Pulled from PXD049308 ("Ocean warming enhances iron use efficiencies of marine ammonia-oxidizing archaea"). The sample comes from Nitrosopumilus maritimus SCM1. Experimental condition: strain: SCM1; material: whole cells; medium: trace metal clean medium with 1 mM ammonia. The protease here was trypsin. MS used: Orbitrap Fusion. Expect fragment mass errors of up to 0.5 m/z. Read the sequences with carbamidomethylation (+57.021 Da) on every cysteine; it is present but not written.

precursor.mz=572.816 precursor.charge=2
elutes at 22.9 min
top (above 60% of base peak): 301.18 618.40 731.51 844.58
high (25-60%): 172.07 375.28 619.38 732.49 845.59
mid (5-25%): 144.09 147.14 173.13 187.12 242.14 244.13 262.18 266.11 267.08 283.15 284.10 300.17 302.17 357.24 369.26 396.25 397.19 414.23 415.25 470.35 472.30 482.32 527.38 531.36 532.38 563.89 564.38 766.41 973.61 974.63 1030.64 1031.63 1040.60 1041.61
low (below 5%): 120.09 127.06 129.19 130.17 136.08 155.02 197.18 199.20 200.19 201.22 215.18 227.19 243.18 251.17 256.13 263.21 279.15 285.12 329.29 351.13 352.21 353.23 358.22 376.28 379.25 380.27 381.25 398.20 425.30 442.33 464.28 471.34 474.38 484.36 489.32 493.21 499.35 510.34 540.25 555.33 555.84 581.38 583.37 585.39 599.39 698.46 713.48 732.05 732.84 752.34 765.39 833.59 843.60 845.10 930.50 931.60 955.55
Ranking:
#1 NGELISGVIDK (99%)
Modifications: none | Formula: C49H85N13O18 | Theoretical neutral mass: 1143.6136 Da | Share of listed intensity explained: 66% | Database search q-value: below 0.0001 | Residues whose order the peaks leave open: none
Peak assignments: y6 at 618.40; y7 at 731.51; b3 at 301.18; y8 at 844.58; b2 at 172.07; y6 M+1 at 619.38; y3 at 375.28; b4 at 414.23; y5 at 531.36; b3-NH3 at 284.10; y2 at 262.18; y3-H2O or y7-H2O 2+ at 357.24; y9 at 973.61; b4-NH3 at 397.19; b3-H2O at 283.15; y10 at 1030.64; y1 at 147.14; y2-H2O at 244.13; a2 at 144.09; b4 M+1 at 415.25; y9 M+1 at 974.63; y10 M+1 at 1031.63; b4-H2O at 396.25; y5 M+1 at 532.38; b5 at 527.38; y4 at 474.38; y1-NH3 at 130.17; b2-NH3 at 155.02; y1-H2O at 129.19; y3 M+1 at 376.28; b5-NH3 at 510.34; b4-NH3 M+1 at 398.20; y7-H2O at 713.48; a5 at 499.35; y9-H2O at 955.55